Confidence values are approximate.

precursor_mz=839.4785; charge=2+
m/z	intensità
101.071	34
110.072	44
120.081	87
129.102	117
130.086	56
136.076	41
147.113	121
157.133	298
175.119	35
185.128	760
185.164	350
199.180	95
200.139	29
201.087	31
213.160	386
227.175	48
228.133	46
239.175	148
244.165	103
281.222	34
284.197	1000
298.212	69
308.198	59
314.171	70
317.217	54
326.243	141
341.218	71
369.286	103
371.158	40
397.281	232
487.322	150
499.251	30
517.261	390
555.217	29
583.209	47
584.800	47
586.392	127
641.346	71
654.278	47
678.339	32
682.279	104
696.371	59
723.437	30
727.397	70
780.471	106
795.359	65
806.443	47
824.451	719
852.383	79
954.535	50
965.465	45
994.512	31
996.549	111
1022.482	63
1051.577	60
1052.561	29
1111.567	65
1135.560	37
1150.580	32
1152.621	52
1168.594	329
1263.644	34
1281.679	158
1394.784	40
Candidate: AIVIIGDSEGHVGLGIK
Confidence in the match: 99%
Alternative assignments: none found
Calculated monoisotopic mass: 1676.9461 Da; Backbone bonds with an ion: 11 of 16; Species: Neurospora crassa; Residues whose order the peaks leave open: A1-I2, S8-E9, G10-H11, G13-L14, G15-I16
What each peak is:
110.072: Imm-H
129.102: y(1)-H2O
130.086: y(1)-NH3
147.113: y(1)
157.133: a(2)
185.128: b(2)
185.164: IV-CO internal
199.180: II-CO internal
213.160: IV internal
227.175: II internal
228.133: GLG internal
284.197: b(3)
317.217: y(3)
326.243: IVI internal
341.218: GLGI internal
369.286: a(4)
397.281: b(4)
487.322: y(5)
584.800: y(12)(2+)
586.392: y(6)
641.346: y(13)(2+)
780.471: y(8)
996.549: y(10)
1111.567: y(11)
1150.580: y(12)-H2O
1168.594: y(12)
1281.679: y(13)

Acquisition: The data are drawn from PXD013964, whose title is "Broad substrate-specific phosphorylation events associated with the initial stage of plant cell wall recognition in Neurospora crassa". Organism of origin: Neurospora crassa. The sample: strain: FGSC 2489; genotype: wild type; medium: Vogel's salts, pre-grown on 2% sucrose; treatment: glucomannodextrins; dose: 2 mM; time: 2 minute. Proteins were subjected to digestion with trypsin. MS instrument: Q Exactive.